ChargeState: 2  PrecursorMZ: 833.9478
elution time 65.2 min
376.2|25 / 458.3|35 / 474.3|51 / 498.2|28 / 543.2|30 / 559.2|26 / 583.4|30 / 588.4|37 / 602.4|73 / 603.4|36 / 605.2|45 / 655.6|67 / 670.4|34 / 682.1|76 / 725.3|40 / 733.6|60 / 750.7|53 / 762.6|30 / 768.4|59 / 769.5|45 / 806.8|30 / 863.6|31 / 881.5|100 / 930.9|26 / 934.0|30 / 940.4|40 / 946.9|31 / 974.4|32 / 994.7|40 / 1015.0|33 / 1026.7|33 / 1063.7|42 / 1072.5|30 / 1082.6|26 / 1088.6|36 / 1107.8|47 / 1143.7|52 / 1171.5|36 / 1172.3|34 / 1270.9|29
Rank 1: C(pyrocam)KSSNLIILEEHLK
Confidence in the match: high
Not ruled out: none
Modifications: cyclised carbamidomethylation on C1
Monoisotopic mass: 1665.8760 Da
Precursor mass error: +3.0 ppm
Explained intensity: 22%
From protein: Complement factor H (CFH, P08603)
Location: 753-766
Taxon: Homo sapiens
Precursor neutral mass: 1665.881 Da
Peak identities: y6 768.4, y7 881.5, y8 994.7, y9 1107.8, y13++ 762.6, b11 1270.9, b5-NH3 543.2, y8++ or b9-H2O++ 498.2

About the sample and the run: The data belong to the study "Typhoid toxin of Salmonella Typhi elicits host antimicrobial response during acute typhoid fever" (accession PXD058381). Taxonomy: Homo sapiens. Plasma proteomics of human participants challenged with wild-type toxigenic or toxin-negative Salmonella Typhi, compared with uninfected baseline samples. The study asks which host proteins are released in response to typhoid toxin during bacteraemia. Recorded for this sample: material: blood plasma, immunodepleted of 14 abundant proteins. Protease for the digest: trypsin. MS/MS on LTQ Orbitrap Elite, fragmentation by CID. Low-resolution MS/MS; allow 0.5 m/z on fragment masses.